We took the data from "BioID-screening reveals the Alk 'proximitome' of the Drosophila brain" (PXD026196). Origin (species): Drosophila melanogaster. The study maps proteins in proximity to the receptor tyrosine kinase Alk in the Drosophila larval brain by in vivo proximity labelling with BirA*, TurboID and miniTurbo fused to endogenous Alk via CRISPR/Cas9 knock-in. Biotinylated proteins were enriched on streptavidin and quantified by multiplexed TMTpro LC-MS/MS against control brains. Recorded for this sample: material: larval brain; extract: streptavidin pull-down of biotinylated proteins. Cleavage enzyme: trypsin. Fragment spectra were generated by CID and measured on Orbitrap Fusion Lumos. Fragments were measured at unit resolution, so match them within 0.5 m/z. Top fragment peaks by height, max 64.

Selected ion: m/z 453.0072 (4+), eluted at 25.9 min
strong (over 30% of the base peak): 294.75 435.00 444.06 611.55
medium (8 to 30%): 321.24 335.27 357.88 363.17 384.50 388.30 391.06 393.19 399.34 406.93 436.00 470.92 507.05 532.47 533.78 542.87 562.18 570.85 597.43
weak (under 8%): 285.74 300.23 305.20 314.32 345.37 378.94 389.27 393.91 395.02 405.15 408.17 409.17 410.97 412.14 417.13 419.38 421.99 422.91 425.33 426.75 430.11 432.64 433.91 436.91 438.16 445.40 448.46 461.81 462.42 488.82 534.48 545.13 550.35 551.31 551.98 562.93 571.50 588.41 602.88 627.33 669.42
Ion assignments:
m/z 294.75: y2++
m/z 335.27: b3++
m/z 399.34: b4++
m/z 435.00: b5++
m/z 507.05: y6++
m/z 532.47: b2
m/z 542.87: b7++
m/z 570.85: y7++
m/z 588.41: y2
m/z 611.55: b8++
m/z 669.42: b3
Hits:
* (tmtpro)-NLHQASEHHK(tmtpro) [0.98]
Mods: a TMTpro tag on the N-terminus and a TMTpro tag on K10 | Chemical formula: C66[13C]14H127N21[15N]4O22 | Calculated mass: 1807.9939 Da | Bonds covered: 6 of 9 | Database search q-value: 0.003 | Source protein: Ciz1 zinc finger protein, isoform A (Ciz1, Q9VT61) | Position in protein: 552-561 | Observed mass: 1808.000 Da | Residues whose order the peaks leave open: N1-L2, S6-E7, H9-K10